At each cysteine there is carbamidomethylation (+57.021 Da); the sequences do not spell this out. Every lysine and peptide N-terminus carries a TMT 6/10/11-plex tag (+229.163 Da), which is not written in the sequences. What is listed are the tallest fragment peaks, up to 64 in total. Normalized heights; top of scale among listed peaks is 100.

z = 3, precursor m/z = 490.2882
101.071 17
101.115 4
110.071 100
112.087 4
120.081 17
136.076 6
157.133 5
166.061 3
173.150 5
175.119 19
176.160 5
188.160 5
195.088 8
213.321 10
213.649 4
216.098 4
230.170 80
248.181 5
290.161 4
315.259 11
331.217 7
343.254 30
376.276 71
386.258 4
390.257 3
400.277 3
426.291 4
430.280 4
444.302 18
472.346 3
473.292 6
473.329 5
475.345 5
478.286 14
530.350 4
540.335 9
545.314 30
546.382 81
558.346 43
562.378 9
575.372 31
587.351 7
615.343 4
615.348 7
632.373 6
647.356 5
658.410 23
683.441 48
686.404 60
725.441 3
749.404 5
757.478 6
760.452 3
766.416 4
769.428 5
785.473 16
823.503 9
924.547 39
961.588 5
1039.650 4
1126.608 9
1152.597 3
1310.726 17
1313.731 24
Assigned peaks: 112.087 immonium R-NH3 | 120.081 immonium F | 175.119 y1 | 230.170 cleaved tag | 315.259 a1 | 343.254 b1 | 545.314 b3 | 749.404 b5 | 760.452 y5-NH3 | 924.547 y6 | 1126.608 y8
Possible peptides: {"ISDFGTSKR": 0.98}
PTMs: only the fixed ones
Matched intensity: 24%
Bonds covered: 4 of 8
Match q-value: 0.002
Order not shown by the fragments: S2-D3, F4-G5, T6-K8

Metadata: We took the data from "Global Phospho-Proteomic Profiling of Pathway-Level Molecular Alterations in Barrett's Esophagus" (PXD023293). The sample derives from Homo sapiens. Biopsies lysed in 8 M urea, homogenized, reduced/alkylated, trypsin digested, TMT-11plex labelled and pooled; offline reverse-phase fractionation (discovery cohort); TiO2 phosphopeptide enrichment; Easy nLC 1200 nanoflow LC on Q Exactive HF-X, HCD; MaxQuant search. Sample details: material: esophageal biopsy; multiplexed: Barrett's esophagus, paired adjacent normal and non-Barrett's control biopsies. Proteolysis: trypsin. The measurements were made on Q Exactive HF-X. The peak lists were processed by MaxQuant, which moves fragments of known charge to their 1+ m/z.